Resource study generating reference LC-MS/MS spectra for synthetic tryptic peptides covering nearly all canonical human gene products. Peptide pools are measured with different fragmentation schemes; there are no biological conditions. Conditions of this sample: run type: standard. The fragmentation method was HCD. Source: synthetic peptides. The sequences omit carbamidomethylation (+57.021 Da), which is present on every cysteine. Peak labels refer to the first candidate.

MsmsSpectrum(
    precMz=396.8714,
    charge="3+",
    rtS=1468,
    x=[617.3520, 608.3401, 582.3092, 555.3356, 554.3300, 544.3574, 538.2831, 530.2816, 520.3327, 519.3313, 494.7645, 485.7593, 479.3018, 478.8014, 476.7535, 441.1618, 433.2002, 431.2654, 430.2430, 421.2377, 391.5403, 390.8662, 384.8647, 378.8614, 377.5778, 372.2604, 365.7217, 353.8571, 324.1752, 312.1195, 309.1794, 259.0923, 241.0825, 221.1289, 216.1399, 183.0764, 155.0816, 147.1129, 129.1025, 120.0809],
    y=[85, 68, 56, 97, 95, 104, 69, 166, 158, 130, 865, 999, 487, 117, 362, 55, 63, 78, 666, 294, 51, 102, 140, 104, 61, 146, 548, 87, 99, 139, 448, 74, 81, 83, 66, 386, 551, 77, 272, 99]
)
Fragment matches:
147.1129 → y1 +K
216.1399 → y3(2+) +RQ
617.3520 → y4 +W
309.1794 → y4(2+)
365.7217 → y5(2+) +L
430.2430 → y6(2+) +E
494.7645 → y7(2+) +E
530.2816 → y8(2+) +A
353.8571 → y8(3+)
129.1025 → y1-18
421.2377 → y6-18(2+)
485.7593 → y7-18(2+)
183.0764 → b2-18
312.1195 → b3-18
441.1618 → b4-18
390.8662 → p-18(3+)
241.0825 → int(EE-18)
259.0923 → int(EE)
Rank 1: EAEELWRQK
Match probability: 99%
Other contenders: none
Elemental formula: C52H81N15O17
Theoretical neutral mass: 1187.5935 Da
Precursor error: -0.9 ppm
Measured neutral mass: 1187.592 Da